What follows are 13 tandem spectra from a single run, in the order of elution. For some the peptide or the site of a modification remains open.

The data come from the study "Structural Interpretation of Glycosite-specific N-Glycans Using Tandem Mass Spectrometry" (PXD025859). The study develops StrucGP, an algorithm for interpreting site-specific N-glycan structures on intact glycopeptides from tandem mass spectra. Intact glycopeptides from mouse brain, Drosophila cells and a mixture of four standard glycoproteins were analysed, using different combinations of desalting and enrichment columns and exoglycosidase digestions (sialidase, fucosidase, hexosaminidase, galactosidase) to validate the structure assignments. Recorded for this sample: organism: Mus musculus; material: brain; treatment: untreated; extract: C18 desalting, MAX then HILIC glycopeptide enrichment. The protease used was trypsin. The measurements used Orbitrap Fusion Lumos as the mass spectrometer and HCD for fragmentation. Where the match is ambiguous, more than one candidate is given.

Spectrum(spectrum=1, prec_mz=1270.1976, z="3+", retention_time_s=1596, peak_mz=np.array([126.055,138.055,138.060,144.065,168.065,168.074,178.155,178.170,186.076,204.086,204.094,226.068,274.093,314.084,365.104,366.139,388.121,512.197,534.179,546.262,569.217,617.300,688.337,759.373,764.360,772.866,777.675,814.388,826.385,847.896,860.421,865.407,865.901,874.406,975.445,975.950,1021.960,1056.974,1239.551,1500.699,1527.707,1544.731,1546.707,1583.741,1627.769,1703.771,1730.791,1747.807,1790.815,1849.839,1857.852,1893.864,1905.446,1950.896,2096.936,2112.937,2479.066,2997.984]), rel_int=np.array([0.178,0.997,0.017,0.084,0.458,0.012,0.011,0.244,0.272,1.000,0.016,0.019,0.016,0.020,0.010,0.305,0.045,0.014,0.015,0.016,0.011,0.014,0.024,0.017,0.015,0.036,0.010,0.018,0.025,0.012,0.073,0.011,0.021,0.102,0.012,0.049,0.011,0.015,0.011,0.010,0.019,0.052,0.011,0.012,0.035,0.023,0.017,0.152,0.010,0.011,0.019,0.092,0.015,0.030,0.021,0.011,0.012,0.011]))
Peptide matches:
* TPEKNDTAAAGQGER plus an N-glycan near 2264 Da; its composition is open (prob. 90%)
Peaks accounted for:
138.06  HexNAc fragment oxonium
144.07  HexNAc fragment oxonium
168.07  HexNAc-2H2O oxonium
186.08  HexNAc-H2O oxonium
204.09  HexNAc oxonium
366.14  HexHexNAc oxonium
512.20  HexHexNAcFuc oxonium
546.26  y5
617.30  y6
688.34  y7
759.37  y8
772.87  Y0^2
860.42  y9
874.41  Y1^2
975.45  y10
975.95  Y2^2
1056.97  Y3^2
1544.73  Y0
1747.81  Y1
1893.86  Y1+Fuc
1950.90  Y2
2096.94  Y2+Fuc
2112.94  Y3

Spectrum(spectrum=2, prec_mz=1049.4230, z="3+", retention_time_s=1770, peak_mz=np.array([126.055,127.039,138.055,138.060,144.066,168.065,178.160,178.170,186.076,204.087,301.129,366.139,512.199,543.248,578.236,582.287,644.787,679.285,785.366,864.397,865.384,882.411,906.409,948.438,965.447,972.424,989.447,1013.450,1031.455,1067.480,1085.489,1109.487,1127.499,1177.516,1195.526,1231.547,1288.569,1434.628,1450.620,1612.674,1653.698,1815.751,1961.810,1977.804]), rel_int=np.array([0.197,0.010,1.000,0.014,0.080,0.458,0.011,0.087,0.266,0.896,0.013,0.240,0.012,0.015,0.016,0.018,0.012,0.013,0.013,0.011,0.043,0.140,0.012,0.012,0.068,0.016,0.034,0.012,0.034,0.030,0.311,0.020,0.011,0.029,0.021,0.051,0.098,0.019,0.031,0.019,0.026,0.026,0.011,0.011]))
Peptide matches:
* HYNYTGK plus an N-glycan near 2264 Da; its composition is open (prob. 90%)
Peaks accounted for:
138.06  HexNAc fragment oxonium
144.07  HexNAc fragment oxonium
168.07  HexNAc-2H2O oxonium
186.08  HexNAc-H2O oxonium
204.09  HexNAc oxonium
301.13  b2
366.14  HexHexNAc oxonium
512.20  HexHexNAcFuc oxonium
543.25  Y1^2
578.24  b4
582.29  y5
644.79  Y2^2
679.29  b5
882.41  Y0
1085.49  Y1
1231.55  Y1+Fuc
1288.57  Y2
1434.63  Y2+Fuc
1450.62  Y3
1612.67  Y4

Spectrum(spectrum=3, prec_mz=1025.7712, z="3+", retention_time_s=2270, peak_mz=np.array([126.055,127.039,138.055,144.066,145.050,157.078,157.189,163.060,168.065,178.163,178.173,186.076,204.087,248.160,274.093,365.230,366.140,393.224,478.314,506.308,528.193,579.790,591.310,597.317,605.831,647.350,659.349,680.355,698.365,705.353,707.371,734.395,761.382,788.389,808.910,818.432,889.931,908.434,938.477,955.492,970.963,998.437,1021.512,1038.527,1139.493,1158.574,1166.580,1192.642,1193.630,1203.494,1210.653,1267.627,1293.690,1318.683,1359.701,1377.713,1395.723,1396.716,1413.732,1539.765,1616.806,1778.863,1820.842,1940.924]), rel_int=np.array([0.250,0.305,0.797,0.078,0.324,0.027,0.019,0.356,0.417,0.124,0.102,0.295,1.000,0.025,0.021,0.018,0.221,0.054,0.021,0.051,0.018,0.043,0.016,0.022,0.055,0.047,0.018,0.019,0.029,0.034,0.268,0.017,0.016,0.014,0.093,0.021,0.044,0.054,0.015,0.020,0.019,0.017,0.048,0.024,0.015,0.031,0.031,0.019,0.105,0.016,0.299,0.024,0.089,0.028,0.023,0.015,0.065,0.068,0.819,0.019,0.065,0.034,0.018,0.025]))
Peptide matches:
* VGVHIN[Glycan:HexNAc2Hex9]NTQTK (prob. 90%)
Formula: C121H203N19O72
Precursor error: +3.6 ppm
Explained intensity: 66%
Peaks accounted for:
138.06  HexNAc fragment oxonium
144.07  HexNAc fragment oxonium
168.07  HexNAc-2H2O oxonium
186.08  HexNAc-H2O oxonium
204.09  HexNAc oxonium
248.16  y2
365.23  a4
366.14  HexHexNAc oxonium
393.22  b4
478.31  a5
506.31  b5
528.19  Hex2HexNAc oxonium
591.31  y5
605.83  Y0^2
705.35  y6
707.37  Y1^2
734.40  b7
808.91  Y2^2
818.43  y7
889.93  Y3^2
938.48  y8-NH3
955.49  y8
970.96  Y4^2
1210.65  Y0
1413.73  Y1
1616.81  Y2
1778.86  Y3
1940.92  Y4

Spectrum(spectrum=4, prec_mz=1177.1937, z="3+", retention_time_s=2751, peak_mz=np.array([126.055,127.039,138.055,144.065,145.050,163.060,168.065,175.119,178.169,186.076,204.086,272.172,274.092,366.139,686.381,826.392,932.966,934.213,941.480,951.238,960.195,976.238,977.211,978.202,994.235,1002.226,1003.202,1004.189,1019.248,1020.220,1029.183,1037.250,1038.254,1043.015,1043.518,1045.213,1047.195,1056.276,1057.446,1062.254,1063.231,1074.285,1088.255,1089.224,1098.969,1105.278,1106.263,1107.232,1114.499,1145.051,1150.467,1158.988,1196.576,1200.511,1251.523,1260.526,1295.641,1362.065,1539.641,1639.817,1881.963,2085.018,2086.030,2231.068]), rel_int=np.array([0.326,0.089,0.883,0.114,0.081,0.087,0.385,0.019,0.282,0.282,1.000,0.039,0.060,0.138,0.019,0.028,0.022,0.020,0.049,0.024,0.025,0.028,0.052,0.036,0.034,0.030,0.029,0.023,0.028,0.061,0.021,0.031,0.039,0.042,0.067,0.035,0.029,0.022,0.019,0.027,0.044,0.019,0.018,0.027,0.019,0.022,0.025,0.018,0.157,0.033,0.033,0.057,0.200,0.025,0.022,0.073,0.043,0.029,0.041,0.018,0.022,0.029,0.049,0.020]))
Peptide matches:
* KNASSVVPSSVHNSANQR carrying about 1648 Da of N-glycan of unsettled composition (prob. 90%)
Peaks accounted for:
138.06  HexNAc fragment oxonium
144.07  HexNAc fragment oxonium
168.07  HexNAc-2H2O oxonium
175.12  y1
186.08  HexNAc-H2O oxonium
204.09  HexNAc oxonium
366.14  HexHexNAc oxonium
686.38  b7
826.39  y7
941.48  Y0^2
1043.02  Y1^2
1043.52  Y1^2 isotope
1196.58  y11
1295.64  y12
1639.82  y16
1881.96  Y0
2085.02  Y1
2086.03  Y1 isotope
2231.07  Y1+Fuc

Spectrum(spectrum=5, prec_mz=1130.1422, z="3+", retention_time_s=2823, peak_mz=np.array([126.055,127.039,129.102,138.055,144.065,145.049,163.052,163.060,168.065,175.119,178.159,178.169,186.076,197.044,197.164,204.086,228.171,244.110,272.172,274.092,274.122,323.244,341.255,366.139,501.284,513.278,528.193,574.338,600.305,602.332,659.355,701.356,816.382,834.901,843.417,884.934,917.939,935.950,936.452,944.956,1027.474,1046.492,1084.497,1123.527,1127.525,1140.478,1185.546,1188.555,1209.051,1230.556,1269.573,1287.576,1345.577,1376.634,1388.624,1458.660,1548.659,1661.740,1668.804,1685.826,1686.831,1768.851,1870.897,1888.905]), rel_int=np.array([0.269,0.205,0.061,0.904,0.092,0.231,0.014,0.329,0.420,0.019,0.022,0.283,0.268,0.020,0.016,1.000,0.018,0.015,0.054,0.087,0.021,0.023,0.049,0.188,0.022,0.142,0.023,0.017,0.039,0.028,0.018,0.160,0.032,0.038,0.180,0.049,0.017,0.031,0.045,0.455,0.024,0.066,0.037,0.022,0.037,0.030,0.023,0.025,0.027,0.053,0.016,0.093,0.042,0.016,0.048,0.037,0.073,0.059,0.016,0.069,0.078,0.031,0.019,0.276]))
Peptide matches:
* KVIC[Carbamidomethyl]TGPNDTSPGSPR, glycosylated (about 1703 Da of glycan, composition uncertain) (prob. 90%)
Peaks accounted for:
138.06  HexNAc fragment oxonium
144.07  HexNAc fragment oxonium
168.07  HexNAc-2H2O oxonium
175.12  y1
186.08  HexNAc-H2O oxonium
204.09  HexNAc oxonium
228.17  b2
272.17  y2
274.12  int. IC[Carbamidomethyl]
323.24  b3-H2O
341.26  b3
366.14  HexHexNAc oxonium
501.28  b4
513.28  y5
528.19  Hex2HexNAc oxonium
574.34  a5
600.31  y6
602.33  b5
659.36  b6
701.36  y7
816.38  y8
843.42  Y0^2
944.96  Y1^2
1027.47  y10
1046.49  Y2^2
1084.50  y11
1127.53  Y3^2
1185.55  y12
1345.58  y13
1458.66  y14
1685.83  Y0
1686.83  Y0 isotope
1888.91  Y1

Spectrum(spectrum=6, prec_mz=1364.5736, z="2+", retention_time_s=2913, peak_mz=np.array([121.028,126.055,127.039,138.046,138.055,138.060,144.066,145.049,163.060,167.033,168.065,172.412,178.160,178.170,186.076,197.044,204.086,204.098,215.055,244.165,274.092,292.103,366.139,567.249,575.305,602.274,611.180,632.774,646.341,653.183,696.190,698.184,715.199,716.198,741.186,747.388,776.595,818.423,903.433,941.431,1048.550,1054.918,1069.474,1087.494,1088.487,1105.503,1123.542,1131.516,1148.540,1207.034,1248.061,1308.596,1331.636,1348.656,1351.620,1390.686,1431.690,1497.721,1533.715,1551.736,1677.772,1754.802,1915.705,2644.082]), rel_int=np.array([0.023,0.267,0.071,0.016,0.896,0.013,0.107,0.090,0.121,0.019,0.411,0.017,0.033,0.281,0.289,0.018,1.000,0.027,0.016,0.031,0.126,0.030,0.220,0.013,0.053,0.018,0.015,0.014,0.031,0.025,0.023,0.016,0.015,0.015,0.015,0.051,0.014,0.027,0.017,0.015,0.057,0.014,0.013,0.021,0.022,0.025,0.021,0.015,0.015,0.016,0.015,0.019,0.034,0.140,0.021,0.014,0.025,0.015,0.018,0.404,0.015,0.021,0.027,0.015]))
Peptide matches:
* SISENATATTEPK plus an N-glycan near 1378 Da; its composition is open, taking the precursor as the M+1 isotope peak (prob. 90%)
Peaks accounted for:
138.06  HexNAc fragment oxonium
144.07  HexNAc fragment oxonium
168.07  HexNAc-2H2O oxonium
186.08  HexNAc-H2O oxonium
204.09  HexNAc oxonium
244.17  y2
366.14  HexHexNAc oxonium
575.31  y5
602.27  b6
646.34  y6
747.39  y7
818.42  y8
1087.49  b11-H2O
1088.49  b11-NH3
1105.50  b11
1131.52  y11-NH3
1148.54  y11
1348.66  Y0
1551.74  Y1
1754.80  Y2

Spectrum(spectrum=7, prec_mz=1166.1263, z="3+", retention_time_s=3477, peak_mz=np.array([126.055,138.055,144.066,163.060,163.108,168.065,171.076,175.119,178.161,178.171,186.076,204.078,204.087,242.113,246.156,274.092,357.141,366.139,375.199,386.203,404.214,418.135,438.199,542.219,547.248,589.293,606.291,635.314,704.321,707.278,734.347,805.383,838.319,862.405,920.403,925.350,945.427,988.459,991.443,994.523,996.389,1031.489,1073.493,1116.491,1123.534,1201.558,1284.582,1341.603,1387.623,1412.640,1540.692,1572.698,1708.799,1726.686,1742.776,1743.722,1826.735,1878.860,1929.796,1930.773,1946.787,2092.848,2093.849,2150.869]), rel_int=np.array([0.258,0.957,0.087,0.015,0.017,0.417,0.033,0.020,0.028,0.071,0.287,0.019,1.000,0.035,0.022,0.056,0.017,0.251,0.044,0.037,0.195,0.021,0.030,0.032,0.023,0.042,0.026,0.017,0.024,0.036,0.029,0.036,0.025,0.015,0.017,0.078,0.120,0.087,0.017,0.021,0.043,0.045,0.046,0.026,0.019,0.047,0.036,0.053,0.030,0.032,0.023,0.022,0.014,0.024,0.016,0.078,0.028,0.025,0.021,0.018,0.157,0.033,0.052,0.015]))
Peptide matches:
* LTSC[Carbamidomethyl]ATNASMC[Carbamidomethyl]GDEAR, glycosylated (about 1753 Da of glycan, composition uncertain) (prob. 90%)
Peaks accounted for:
138.06  HexNAc fragment oxonium
144.07  HexNAc fragment oxonium
168.07  HexNAc-2H2O oxonium
175.12  y1
186.08  HexNAc-H2O oxonium
204.09  HexNAc oxonium
246.16  y2
366.14  HexHexNAc oxonium
375.20  y3
547.25  y5
707.28  y6
838.32  y7
925.35  y8
996.39  y9
1743.72  Y0
1946.79  Y1
2092.85  Y1+Fuc
2093.85  Y1+Fuc isotope

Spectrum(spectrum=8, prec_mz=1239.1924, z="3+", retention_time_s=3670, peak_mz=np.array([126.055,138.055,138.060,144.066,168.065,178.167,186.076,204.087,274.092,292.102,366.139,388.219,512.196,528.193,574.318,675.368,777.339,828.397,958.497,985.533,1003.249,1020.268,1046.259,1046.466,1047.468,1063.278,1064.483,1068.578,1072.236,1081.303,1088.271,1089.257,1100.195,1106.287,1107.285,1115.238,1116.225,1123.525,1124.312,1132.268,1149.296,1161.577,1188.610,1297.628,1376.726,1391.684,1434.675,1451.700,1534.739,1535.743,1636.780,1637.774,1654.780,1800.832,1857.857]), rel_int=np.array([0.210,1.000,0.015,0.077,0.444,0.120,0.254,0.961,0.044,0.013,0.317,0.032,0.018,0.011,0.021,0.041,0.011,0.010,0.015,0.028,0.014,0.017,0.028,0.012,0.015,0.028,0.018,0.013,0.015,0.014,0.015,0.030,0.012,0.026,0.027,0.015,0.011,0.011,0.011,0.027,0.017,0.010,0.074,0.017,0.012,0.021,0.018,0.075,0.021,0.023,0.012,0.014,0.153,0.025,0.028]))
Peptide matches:
* YTSDPNVTSVGPSK plus an N-glycan near 2264 Da; its composition is open (prob. 90%)
Peaks accounted for:
138.06  HexNAc fragment oxonium
144.07  HexNAc fragment oxonium
168.07  HexNAc-2H2O oxonium
186.08  HexNAc-H2O oxonium
204.09  HexNAc oxonium
366.14  HexHexNAc oxonium
388.22  y4
512.20  HexHexNAcFuc oxonium
528.19  Hex2HexNAc oxonium
574.32  y6
675.37  y7
777.34  b7
985.53  y10
1046.47  b10-H2O
1047.47  b10-NH3
1064.48  b10
1451.70  Y0
1654.78  Y1
1800.83  Y1+Fuc
1857.86  Y2

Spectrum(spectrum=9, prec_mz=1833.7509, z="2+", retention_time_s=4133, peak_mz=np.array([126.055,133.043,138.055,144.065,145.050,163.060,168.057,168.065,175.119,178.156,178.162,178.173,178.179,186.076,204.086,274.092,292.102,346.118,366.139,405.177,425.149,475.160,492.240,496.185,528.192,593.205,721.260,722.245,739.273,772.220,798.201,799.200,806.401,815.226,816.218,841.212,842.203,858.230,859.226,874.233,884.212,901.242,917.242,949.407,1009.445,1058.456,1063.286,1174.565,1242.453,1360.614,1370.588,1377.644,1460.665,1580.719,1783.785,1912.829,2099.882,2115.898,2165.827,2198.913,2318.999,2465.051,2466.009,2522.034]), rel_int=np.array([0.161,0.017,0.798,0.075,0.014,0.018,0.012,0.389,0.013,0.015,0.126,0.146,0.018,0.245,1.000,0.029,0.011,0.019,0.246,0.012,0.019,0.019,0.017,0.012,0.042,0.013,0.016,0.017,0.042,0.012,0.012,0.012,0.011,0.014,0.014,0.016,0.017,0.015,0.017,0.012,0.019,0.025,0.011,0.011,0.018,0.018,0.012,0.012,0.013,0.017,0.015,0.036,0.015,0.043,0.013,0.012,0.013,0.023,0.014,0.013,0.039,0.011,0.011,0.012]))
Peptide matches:
* TYC[Carbamidomethyl]ANEPLSNC[Carbamidomethyl]SQVNR with an N-glycan of about 1753 Da, composition not settled, taking the precursor as the M+1 isotope peak (prob. 90%)
Peaks accounted for:
133.04  immonium C(cam)
138.06  HexNAc fragment oxonium
144.07  HexNAc fragment oxonium
168.07  HexNAc-2H2O oxonium
175.12  y1
186.08  HexNAc-H2O oxonium
204.09  HexNAc oxonium
346.12  int. C[Carbamidomethyl]AN
366.14  HexHexNAc oxonium
425.15  b3
475.16  int. C[Carbamidomethyl]ANE
496.19  b4
528.19  Hex2HexNAc oxonium
593.21  b5-NH3
721.26  b6-H2O
722.25  b6-NH3
739.27  b6
949.41  b8
1058.46  Y1^2
1174.57  y10
1912.83  Y0
2115.90  Y1
2319.00  Y2
2465.05  Y2+Fuc

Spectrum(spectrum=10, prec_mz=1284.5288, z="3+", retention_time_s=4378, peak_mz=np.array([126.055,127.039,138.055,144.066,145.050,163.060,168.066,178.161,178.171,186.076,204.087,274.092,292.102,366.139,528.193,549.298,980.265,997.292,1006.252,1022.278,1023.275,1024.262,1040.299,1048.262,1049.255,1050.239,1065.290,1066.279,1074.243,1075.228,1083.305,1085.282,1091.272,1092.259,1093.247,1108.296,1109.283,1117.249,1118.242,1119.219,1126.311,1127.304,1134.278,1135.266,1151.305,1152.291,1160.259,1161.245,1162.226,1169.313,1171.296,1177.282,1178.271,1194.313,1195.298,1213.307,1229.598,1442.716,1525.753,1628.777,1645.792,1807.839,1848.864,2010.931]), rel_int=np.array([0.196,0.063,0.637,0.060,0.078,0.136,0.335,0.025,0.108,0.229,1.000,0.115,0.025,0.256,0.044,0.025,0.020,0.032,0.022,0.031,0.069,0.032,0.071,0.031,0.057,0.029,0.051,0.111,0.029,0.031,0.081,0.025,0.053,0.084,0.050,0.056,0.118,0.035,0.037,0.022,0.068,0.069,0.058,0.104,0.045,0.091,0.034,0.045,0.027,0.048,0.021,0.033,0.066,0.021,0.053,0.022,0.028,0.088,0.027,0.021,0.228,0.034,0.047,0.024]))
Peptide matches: not identified

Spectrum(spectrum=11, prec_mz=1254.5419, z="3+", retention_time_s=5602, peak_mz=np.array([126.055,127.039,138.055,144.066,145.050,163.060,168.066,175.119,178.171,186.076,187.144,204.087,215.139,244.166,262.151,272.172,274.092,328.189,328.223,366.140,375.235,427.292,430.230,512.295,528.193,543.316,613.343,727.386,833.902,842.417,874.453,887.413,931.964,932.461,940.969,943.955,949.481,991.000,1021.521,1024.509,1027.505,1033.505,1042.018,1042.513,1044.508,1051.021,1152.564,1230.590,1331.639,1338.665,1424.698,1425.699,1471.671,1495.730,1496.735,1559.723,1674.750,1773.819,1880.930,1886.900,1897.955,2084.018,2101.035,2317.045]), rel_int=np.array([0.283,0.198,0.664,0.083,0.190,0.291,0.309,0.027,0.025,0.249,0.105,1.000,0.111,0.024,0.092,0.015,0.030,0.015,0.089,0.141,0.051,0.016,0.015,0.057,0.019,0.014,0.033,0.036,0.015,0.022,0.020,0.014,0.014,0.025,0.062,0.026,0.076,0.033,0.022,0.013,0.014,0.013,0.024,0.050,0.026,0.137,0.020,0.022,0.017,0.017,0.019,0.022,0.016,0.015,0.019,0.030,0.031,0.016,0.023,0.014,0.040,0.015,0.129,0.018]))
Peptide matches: unknown

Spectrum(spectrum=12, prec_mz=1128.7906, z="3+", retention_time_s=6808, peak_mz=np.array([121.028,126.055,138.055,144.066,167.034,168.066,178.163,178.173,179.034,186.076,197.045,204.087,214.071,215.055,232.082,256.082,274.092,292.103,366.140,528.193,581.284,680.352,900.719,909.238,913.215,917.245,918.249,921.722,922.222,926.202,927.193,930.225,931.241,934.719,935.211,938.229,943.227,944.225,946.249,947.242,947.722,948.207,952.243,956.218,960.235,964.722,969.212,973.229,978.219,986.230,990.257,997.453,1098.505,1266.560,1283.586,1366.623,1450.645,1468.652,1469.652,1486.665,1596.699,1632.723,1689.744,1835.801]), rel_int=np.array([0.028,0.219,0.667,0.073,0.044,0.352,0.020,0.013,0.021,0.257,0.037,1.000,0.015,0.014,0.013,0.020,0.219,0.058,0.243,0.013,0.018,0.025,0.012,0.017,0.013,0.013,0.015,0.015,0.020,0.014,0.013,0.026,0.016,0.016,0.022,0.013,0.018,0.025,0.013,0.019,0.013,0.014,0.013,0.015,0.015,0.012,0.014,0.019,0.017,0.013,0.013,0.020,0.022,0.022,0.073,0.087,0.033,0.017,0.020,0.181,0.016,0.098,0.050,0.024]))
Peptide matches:
* N[Glycan:HexNAc5Hex4Fuc1NeuAc1]ATGMEVGWYR (prob. 90%)
Formula: C137H214N22O74S
Precursor error: +3.6 ppm
Explained intensity: 76%
Peaks accounted for:
138.06  HexNAc fragment oxonium
144.07  HexNAc fragment oxonium
168.07  HexNAc-2H2O oxonium
186.08  HexNAc-H2O oxonium
204.09  HexNAc oxonium
274.09  NeuAc-H2O oxonium
292.10  NeuAc oxonium
366.14  HexHexNAc oxonium
528.19  Hex2HexNAc oxonium
581.28  y4
680.35  y5
997.45  y8
1098.51  y9
1283.59  Y0
1486.67  Y1
1632.72  Y1+Fuc
1689.74  Y2
1835.80  Y2+Fuc

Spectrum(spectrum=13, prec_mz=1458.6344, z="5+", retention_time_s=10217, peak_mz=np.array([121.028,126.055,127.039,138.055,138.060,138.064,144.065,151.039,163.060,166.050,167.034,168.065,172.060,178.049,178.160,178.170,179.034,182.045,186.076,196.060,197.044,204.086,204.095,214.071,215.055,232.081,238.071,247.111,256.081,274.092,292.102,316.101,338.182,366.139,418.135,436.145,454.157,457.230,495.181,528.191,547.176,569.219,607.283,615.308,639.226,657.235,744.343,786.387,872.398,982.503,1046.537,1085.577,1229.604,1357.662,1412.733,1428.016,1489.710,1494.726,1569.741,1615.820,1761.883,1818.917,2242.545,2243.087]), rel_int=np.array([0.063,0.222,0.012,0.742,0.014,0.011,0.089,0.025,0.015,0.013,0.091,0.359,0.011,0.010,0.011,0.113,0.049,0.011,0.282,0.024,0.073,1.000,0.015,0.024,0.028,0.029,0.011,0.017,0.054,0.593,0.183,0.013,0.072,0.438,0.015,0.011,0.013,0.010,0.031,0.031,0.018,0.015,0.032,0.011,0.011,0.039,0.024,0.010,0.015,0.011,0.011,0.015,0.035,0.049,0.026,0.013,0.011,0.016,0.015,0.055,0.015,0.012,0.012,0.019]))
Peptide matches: no peptide assigned